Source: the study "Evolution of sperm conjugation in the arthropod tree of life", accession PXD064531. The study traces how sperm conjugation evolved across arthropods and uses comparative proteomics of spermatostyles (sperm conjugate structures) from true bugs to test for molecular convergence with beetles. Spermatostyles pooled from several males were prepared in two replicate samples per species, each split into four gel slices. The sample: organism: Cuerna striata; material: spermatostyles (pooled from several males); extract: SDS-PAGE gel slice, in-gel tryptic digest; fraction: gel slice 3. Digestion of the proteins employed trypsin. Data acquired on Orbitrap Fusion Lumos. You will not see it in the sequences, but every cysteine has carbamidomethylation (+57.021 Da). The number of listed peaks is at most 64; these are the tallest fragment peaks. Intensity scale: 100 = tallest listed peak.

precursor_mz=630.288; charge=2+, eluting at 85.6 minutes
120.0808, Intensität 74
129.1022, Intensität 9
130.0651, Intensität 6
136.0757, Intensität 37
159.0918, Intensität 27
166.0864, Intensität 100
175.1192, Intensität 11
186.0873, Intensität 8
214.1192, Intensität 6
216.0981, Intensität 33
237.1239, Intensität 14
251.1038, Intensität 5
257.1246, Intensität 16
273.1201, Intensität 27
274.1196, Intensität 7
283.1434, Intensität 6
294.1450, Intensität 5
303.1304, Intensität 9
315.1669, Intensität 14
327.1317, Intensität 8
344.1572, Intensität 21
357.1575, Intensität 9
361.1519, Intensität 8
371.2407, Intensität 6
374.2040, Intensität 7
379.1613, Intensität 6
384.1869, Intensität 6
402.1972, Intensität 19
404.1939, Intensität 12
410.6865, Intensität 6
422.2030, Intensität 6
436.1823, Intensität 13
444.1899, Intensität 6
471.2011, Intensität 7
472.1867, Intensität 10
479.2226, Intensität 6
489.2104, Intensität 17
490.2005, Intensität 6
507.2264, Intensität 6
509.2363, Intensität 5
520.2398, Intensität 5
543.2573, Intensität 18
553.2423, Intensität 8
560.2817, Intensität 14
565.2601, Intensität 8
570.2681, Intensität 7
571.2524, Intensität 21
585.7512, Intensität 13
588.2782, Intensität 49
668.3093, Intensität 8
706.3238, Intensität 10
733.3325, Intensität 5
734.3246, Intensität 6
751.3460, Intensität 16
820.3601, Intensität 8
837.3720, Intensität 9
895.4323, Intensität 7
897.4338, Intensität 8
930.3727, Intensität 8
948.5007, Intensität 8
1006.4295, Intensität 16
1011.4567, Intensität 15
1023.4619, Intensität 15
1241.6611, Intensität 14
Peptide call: WSTNVYSQGAF
Conf.: high, 99%
Modified residues: none; Elemental formula: C58H78N14O18; Calculated mass: 1258.5619 Da; Explained intensity: 74%; Bond coverage: 8 of 10; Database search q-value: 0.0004; Peptide ends: one end was not made by the enzyme; Order taken from the database: W1-S2, T3-N4
Identified fragments: 166.0864 y_1, 120.0808 immonium F, 588.2782 b_5, 136.0757 immonium Y, 216.0981 int(TN), 273.1201 int(SQG), 159.0918 immonium W, 571.2524 b_5-NH3, 344.1572 int(SQGA), 402.1972 int(STNV), 489.2104 b_4, 1006.4295 b_9-NH3, 257.1246 int(QGA), 751.3460 b_6, 1023.4619 b_9, 315.1669 int(TNV), 237.1239 y_2, 560.2817 a_5, 436.1823 int(YSQG), 404.1939 y_4-H2O, 472.1867 b_4-NH3, 357.1575 b_3-H2O, 303.1304 int(STN), 361.1519 int(YSQ-H2O), 820.3601 b_7-H2O, 186.0873 int(QG), 471.2011 b_4-H2O, 570.2681 b_5-H2O, 274.1196 b_2, 422.2030 y_4, 214.1192 int(NV), 379.1613 int(YSQ), 733.3325 b_6-H2O, 251.1038 int(YS), 294.1450 y_3, 509.2363 y_5